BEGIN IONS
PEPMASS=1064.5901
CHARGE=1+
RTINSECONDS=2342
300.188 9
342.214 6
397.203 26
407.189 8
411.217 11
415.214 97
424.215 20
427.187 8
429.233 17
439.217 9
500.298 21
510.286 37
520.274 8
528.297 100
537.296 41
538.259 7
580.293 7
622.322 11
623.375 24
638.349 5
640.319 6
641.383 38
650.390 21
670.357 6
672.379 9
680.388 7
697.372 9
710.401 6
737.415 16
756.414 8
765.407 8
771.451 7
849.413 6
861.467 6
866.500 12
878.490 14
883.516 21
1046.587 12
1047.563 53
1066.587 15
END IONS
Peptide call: SVIDIINKY, probability 99%
Modified residues: none | Elemental formula: C49H81N11O15 | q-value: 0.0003 | Source protein: Inactive phospholipase C-like protein 2 (PLCL2, Q9UPR0) | Residues: 498-506 | Neutral mass: 1063.583 Da
Fragment matches: 424.22 y3, 537.30 y4, 765.41 y6, 878.49 y7, 300.19 b3, 415.21 b4, 528.30 b5, 641.38 b6, 883.52 b8, 520.27 y4-NH3, 861.47 y7-NH3, 397.20 b4-H2O, 510.29 b5-H2O, 623.38 b6-H2O, 737.42 b7-H2O, 500.30 a5, 1046.59 precursor-H2O, 1047.56 precursor-NH3

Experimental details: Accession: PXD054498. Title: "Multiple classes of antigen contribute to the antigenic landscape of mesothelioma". Sample from Homo sapiens. The sample: material: pleural effusion cells; clinical group: epithelioid malignant pleural mesothelioma; extract: HLA class I peptides (W6/32 immunoprecipitation). Take into account that no protease digestion was applied to these peptides. Acquired on Bruker Daltonics timsTOF series.